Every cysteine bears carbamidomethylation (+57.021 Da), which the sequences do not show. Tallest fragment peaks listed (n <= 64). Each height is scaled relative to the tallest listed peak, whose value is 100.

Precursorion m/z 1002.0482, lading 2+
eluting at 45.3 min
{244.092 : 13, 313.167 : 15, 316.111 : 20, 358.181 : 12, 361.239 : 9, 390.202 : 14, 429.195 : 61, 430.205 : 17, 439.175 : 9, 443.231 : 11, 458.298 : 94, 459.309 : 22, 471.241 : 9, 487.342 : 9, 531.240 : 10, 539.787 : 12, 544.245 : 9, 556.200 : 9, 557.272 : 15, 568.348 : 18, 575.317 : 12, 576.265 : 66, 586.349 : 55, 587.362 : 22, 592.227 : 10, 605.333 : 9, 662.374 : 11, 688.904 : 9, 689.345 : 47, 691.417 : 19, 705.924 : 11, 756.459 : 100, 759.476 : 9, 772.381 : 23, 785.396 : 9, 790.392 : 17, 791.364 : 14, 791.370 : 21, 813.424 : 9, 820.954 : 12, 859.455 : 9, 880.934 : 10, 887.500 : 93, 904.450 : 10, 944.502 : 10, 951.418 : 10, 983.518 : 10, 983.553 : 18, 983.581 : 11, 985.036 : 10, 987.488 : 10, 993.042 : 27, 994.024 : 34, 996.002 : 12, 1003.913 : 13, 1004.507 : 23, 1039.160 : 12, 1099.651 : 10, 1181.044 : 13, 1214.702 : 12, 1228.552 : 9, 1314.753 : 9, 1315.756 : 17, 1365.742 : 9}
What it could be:
- ADELFLTNVIMGIQPITK - secure, 99%
Modified residues: none
Chemical formula: C91H151N21O27S
Intensity explained: 54%
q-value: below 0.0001
Order taken from the database: A1-E3, V9-I10, G12-I13, I16-K18
Interpreted peaks:
  316.111 b3+
  361.239 y3+
  390.202 internal ELF
  429.195 b4+
  458.298 y4+
  568.348 y5-H2O+
  576.265 b5+
  586.349 y5+
  689.345 b6+
  756.459 y7+
  772.381 b7-H2O+
  790.392 b7+
  887.500 y8+
  904.450 b8+
  983.553 y9-NH3+
  993.042 precursor-H2O++
  1099.651 y10+
  1314.753 y12+

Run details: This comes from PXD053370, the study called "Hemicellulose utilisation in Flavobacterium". The material is from Flavobacterium sp. F52. Experimental condition: strain: DSM2064 (UW101); material: whole cells; medium: minimal A medium with xyloglucan. The peptides result from digestion with trypsin. The mass spectrometer was Orbitrap Fusion.